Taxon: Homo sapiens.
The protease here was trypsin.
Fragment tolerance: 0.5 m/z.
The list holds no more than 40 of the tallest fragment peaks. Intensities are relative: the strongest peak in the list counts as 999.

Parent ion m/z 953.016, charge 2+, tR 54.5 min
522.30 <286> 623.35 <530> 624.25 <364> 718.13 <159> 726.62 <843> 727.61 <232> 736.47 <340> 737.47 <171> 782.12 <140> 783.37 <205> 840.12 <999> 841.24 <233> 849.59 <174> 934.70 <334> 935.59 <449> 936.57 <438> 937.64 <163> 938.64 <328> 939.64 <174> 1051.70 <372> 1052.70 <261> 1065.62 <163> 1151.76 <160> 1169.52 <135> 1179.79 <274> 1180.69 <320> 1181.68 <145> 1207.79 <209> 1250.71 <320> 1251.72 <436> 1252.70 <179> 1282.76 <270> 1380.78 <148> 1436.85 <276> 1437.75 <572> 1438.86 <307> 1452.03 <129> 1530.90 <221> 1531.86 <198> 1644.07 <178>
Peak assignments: 522.30 -> y4; 623.35 -> y5; 736.47 -> y6; 737.47 -> y6 13C; 783.37 -> y14++; 840.12 -> y15++; 849.59 -> y7; 936.57 -> y8; 937.64 -> y8 13C; 1065.62 -> y9; 1151.76 -> b11-H2O; 1169.52 -> b11; 1180.69 -> y10; 1181.68 -> y10 13C; 1251.72 -> y11; 1252.70 -> y11 13C; 1282.76 -> b12; 1380.78 -> y12; 1437.75 -> y13; 1438.86 -> y13 13C; 1530.90 -> b14; 1531.86 -> b14 13C; 1644.07 -> b15
Assignment: LLLQGEADQ(+0.98)SLLTFIDK
Est. probability: 80%
Runners-up: LLLQ(+0.98)GEADQSLLTFIDK, probability 5%